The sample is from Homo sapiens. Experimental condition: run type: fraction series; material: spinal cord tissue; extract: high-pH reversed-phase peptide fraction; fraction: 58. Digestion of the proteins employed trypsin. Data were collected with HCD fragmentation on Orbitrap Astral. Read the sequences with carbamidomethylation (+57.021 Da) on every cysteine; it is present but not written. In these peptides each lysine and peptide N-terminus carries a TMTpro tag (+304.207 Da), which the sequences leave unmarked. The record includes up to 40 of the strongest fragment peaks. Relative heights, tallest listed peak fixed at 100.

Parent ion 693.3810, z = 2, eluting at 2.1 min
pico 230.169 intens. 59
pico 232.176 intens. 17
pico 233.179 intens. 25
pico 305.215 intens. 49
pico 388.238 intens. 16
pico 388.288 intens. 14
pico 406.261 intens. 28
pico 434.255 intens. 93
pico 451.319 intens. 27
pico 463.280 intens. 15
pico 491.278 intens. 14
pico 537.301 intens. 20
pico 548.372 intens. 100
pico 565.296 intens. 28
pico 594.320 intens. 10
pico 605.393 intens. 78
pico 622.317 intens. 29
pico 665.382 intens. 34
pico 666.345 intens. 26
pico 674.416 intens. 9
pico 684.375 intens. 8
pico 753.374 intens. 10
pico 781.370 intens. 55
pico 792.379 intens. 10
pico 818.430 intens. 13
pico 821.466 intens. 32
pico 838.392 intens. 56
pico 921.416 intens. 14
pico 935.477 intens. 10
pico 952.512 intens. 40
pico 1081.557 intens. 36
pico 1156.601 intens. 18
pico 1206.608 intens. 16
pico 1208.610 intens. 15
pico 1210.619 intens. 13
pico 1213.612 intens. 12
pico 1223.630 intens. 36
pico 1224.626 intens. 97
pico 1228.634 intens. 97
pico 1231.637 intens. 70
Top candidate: EMESGPK
Conf.: probable
Also possible: nothing close
Modified residues: only the fixed ones
Formula: C47[13C]14H102N10[15N]4O19S
Theoretical neutral mass: 1384.7517 Da
Source protein: Hematopoietic lineage cell-specific protein (HCLS1, P14317)
Residues: 72-78
Precursor neutral mass: 1384.747 Da
Interpreted peaks:
pico 230.169 intens. 59 <unassigned>
pico 232.176 intens. 17 <unassigned>
pico 233.179 intens. 25 <unassigned>
pico 305.215 intens. 49 <tag ion>
pico 388.238 intens. 16 <unassigned>
pico 388.288 intens. 14 <unassigned>
pico 406.261 intens. 28 <a(1)+>
pico 434.255 intens. 93 <b(1)+>
pico 451.319 intens. 27 <y(1)+>
pico 463.280 intens. 15 <unassigned>
pico 491.278 intens. 14 <unassigned>
pico 537.301 intens. 20 <a(2)+>
pico 548.372 intens. 100 <y(2)+>
pico 565.296 intens. 28 <b(2)+>
pico 594.320 intens. 10 <unassigned>
pico 605.393 intens. 78 <y(3)+>
pico 622.317 intens. 29 <unassigned>
pico 665.382 intens. 34 <unassigned>
pico 666.345 intens. 26 <a(3)+>
pico 674.416 intens. 9 <y(4)-H2O+>
pico 684.375 intens. 8 <precursor-H2O++>
pico 753.374 intens. 10 <a(4)+>
pico 781.370 intens. 55 <b(4)+>
pico 792.379 intens. 10 <unassigned>
pico 818.430 intens. 13 <unassigned>
pico 821.466 intens. 32 <y(5)+>
pico 838.392 intens. 56 <b(5)+>
pico 921.416 intens. 14 <unassigned>
pico 935.477 intens. 10 <y(6)-NH3+>
pico 952.512 intens. 40 <y(6)+>
pico 1081.557 intens. 36 <unassigned>
pico 1156.601 intens. 18 <unassigned>
pico 1206.608 intens. 16 <unassigned>
pico 1208.610 intens. 15 <unassigned>
pico 1210.619 intens. 13 <unassigned>
pico 1213.612 intens. 12 <unassigned>
pico 1223.630 intens. 36 <unassigned>
pico 1224.626 intens. 97 <unassigned>
pico 1228.634 intens. 97 <unassigned>
pico 1231.637 intens. 70 <unassigned>